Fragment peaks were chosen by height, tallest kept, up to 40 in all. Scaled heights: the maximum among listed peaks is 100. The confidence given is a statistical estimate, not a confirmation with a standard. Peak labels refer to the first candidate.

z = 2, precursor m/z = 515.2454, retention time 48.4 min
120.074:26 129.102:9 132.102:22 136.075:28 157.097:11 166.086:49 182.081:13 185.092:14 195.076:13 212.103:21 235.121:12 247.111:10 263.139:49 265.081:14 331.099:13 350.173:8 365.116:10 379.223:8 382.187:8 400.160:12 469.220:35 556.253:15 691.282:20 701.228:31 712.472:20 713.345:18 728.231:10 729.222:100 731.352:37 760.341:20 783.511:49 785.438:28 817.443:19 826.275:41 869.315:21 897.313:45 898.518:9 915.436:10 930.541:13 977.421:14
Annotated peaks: 166.09 = y1+ +F; 263.14 = y2+ +P; 350.17 = y3+ +S; 731.35 = y6+ +PFH; 915.44 = y8+ +PS; 212.10 = b2+ +NP; 469.22 = y4-H2O+; 713.35 = y6-H2O+; 195.08 = b2-NH3+; 382.19 = int PFH
Suggested sequence: NPSPFHSPF
Reliability: very high
PTMs: none
Elemental formula: C49H64N12O13
Share of listed intensity explained: 27%
Bonds covered: 6 of 8
Order not shown by the fragments: P4-H6

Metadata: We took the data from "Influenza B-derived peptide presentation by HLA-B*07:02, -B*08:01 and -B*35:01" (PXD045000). In terms of species, the sample is from Homo sapiens. Cryomilled cell lysis, HLA-I immunoaffinity purification with W6/32, acid elution, RP-HPLC fractionation pooled into 9 pools, iRT peptides spiked; DDA LC-MS/MS on Q Exactive Plus. Sample conditions: strain: C1R.B*35:01; material: B-lymphoblastoid cells; genotype: transfected with HLA-B*35:01; treatment: uninfected; extract: HLA class I peptides immunopurified with W6/32 antibody; fraction: pool 2. The peptides were not produced by a protease digestion step.